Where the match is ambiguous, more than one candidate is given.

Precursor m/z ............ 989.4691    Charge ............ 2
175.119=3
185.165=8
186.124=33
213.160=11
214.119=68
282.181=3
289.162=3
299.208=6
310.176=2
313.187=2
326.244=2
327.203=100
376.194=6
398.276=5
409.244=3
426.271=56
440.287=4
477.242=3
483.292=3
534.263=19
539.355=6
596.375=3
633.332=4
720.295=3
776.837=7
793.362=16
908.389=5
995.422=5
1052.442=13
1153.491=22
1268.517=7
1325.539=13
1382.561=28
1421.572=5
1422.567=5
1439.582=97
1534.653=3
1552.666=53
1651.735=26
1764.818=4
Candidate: NVIVIGGGDTGSDC(cam)VGTSNR
How sure: 0.99
Lower-ranked matches: none
Modifications: carbamidomethylation on C14
Molecular formula: C78H132N26O32S
Precursor mass error: +0.7 ppm
Explained intensity: 98%
Cleavages seen: 18 of 19
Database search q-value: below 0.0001
Source protein: Glutamate synthase [NADPH] small chain (gltD, Q0K673)
Observed mass: 1976.924 Da
Fragment assignments: {"327.203": "b3", "1439.582": "y15", "214.119": "b2", "426.271": "b4", "1552.666": "y16", "186.124": "a2", "1382.561": "y14", "1651.735": "y17", "1153.491": "y11", "534.263": "y5", "793.362": "y7", "1052.442": "y10", "1325.539": "y13", "213.160": "int VI", "185.165": "int VI-28", "1268.517": "y12", "776.837": "y16^2+", "376.194": "y3", "299.208": "a3", "539.355": "b5", "1422.567": "y15-17", "1421.572": "y15-18", "995.422": "y9", "908.389": "y8", "398.276": "a4", "633.332": "y6", "1764.818": "y18", "409.244": "b4-17", "477.242": "y4", "175.119": "y1", "289.162": "y2", "1534.653": "y16-18", "720.295": "y15^2+", "596.375": "b6", "326.244": "int IVI", "310.176": "b3-17"}

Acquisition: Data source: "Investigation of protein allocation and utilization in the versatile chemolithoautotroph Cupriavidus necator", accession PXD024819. organism=Cupriavidus necator H16. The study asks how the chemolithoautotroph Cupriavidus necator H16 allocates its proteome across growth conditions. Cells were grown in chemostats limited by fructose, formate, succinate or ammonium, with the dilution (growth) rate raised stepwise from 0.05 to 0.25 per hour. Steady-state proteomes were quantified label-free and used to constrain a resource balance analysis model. Sample conditions: strain: H16 (DSM 428); genome: GCA_000009285.2; material: whole cells; setting: chemostat steady state; medium: minimal medium, ammonium limitation (fructose carbon source); dilution rate: 0.25 per hour. Digestion enzyme: trypsin. Spectra were recorded on Q Exactive HF using HCD fragmentation.